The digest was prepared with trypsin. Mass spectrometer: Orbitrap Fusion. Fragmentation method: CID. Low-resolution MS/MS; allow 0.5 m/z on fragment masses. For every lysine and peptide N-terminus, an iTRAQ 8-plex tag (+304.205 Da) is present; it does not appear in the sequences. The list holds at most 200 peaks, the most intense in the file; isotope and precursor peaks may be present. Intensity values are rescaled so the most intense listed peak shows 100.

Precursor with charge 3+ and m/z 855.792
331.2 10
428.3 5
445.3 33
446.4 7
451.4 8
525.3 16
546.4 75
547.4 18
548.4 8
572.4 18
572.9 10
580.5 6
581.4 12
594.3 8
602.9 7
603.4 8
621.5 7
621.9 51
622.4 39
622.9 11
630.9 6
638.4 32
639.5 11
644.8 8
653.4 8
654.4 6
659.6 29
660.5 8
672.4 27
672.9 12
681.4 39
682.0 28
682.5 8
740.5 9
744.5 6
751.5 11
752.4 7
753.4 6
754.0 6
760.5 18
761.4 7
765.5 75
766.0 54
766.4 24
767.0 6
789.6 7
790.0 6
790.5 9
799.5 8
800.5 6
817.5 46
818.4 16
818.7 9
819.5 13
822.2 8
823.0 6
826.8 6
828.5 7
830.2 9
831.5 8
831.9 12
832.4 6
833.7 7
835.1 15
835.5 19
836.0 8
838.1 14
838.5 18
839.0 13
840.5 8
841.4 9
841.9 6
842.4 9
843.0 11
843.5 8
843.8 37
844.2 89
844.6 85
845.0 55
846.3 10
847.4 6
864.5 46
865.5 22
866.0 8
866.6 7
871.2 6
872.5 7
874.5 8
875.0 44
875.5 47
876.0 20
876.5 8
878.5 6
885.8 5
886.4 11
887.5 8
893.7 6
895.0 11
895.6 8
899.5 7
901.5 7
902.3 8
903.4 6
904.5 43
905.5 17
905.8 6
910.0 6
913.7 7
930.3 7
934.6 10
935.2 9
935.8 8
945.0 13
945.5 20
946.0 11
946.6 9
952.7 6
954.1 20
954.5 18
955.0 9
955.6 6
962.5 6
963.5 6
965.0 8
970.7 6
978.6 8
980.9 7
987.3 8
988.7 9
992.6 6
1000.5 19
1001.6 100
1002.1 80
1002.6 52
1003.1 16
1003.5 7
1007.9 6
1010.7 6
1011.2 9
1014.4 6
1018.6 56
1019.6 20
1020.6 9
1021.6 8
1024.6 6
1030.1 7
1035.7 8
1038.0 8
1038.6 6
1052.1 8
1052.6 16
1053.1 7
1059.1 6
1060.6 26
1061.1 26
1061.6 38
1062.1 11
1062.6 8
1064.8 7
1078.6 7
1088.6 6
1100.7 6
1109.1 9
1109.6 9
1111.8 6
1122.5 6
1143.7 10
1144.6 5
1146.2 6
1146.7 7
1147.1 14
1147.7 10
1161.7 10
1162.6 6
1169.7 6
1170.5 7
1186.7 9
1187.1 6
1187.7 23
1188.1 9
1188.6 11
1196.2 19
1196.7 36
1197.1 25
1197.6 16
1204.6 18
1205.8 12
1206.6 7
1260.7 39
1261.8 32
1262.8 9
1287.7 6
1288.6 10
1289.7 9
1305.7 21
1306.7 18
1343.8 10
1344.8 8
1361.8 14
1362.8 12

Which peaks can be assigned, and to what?
331.2 -> y3; 445.3 -> y4; 446.4 -> y4 M+1; 525.3 -> b2; 546.4 -> y5; 547.4 -> y5 M+1; 602.9 -> y11(2+); 638.4 -> b3; 639.5 -> b3 M+1; 659.6 -> y6; 660.5 -> y6 M+1; 681.4 -> b10(2+); 760.5 -> y7; 761.4 -> y7 M+1; 765.5 -> b11-H2O(2+); 799.5 -> y8-H2O; 817.5 -> y8; 818.4 -> y8 M+1; 864.5 -> b5; 865.5 -> b5 M+1; 875.0 -> b13(2+); 904.5 -> y9; 905.5 -> y9 M+1; 954.1 -> b15(2+); 1001.6 -> b16-H2O(2+) or y10-NH3; 1018.6 -> y10; 1019.6 -> y10 M+1; 1060.6 -> b7; 1061.1 -> b17(2+); 1161.7 -> b8; 1162.6 -> b8 M+1; 1196.2 -> b20(2+); 1204.6 -> y11; 1205.8 -> y11 M+1; 1260.7 -> b9; 1261.8 -> b9 M+1; 1305.7 -> y12; 1306.7 -> y12 M+1; 1343.8 -> b10-H2O; 1344.8 -> b10-H2O M+1; 1361.8 -> b10; 1362.8 -> b10 M+1

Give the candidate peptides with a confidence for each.
GYLPEPVTVTWNSGTLTNGVR
Confidence: 0.99

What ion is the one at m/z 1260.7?
m/z 1260.7: b9, the first 9 residues (GYLPEPVTV), charge 1+.

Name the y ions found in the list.
y3, y4, y5, y6, y7, y8, y9, y10, y11 and y12.